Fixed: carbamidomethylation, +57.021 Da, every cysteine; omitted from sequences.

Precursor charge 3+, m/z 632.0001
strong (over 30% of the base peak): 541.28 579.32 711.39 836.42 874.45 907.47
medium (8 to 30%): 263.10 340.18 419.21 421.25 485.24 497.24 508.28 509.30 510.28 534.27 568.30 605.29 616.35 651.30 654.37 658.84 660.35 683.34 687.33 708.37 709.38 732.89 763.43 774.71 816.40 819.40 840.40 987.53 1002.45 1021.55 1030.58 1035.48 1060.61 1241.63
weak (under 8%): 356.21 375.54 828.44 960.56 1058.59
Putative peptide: RAQQGIGYLAQEASVFR
ID confidence: confident
Modifications: none; Calculated mass: 1892.9857 Da; Intensity explained: 53%; Observed mass: 1892.978 Da; Residues whose order the peaks leave open: R1-Q3, Q4-G5, V15-R17
Explained peaks: b3 = 356.21, y3 = 421.25, y4 = 508.28, b5 = 541.28, y5 = 579.32, b6 = 654.37, y6 = 708.37, b7 = 711.39, y7-NH3 = 819.40, y7 = 836.42, b8 = 874.45, y8 = 907.47, b9 = 987.53, a10 = 1030.58, b10 = 1058.59

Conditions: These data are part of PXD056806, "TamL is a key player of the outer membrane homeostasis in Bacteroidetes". The sample originates from Flavobacterium johnsoniae. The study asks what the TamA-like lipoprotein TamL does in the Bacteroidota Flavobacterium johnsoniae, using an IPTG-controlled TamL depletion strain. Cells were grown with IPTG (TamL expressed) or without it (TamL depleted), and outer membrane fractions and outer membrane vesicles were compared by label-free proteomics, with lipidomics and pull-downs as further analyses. Proteins were proteolysed with trypsin. Acquired on timsTOF Pro.